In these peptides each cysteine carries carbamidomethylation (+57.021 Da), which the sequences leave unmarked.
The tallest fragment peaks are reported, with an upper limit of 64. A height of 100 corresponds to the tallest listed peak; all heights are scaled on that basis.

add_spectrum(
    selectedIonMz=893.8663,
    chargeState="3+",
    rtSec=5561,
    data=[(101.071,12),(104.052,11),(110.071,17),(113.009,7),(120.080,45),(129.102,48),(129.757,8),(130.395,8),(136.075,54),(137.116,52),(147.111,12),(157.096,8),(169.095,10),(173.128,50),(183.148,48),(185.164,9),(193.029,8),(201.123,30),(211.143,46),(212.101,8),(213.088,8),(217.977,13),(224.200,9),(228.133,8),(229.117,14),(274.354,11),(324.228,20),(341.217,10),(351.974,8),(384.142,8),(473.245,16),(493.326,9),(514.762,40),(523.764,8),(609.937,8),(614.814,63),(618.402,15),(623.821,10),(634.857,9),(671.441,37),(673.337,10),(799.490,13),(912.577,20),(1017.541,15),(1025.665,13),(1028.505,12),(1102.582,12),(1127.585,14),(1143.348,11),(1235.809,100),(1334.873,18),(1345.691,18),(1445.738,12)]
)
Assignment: SLPTRAYLDQTVVPILLQGLAVLAK
Assignment confidence: strong, 90%
Formula: C124H211N31O34
Theoretical neutral mass: 2678.5735 Da
Mass error: +1.3 ppm
Bond coverage: 10 of 24
From protein: Protein dpy-30 homolog (DPY30, Q9C005)
Location: 50-74
Stretches of unproven order: S1-L2, P3-D9, Q10-T11, P14-I15, G19-A24
What each peak is:
- 1235.809: y12
- 614.814: b11-H2O²⁺
- 136.075: Y immonium
- 173.128: a2
- 129.102: y1-H2O
- 183.148: int LP-CO
- 211.143: int LP
- 671.441: y7
- 201.123: b2
- 912.577: y9
- 324.228: int PIL
- 1345.691: b12
- 1334.873: y13
- 618.402: y12²⁺
- 1017.541: b9
- 1127.585: b10-H2O
- 229.117: int LD
- 799.490: y8
- 1025.665: y10
- 147.111: y1
- 101.071: Q immonium
- 623.821: b11²⁺
- 341.217: int GLAV

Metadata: The material is from Homo sapiens. Fragmentation = HCD.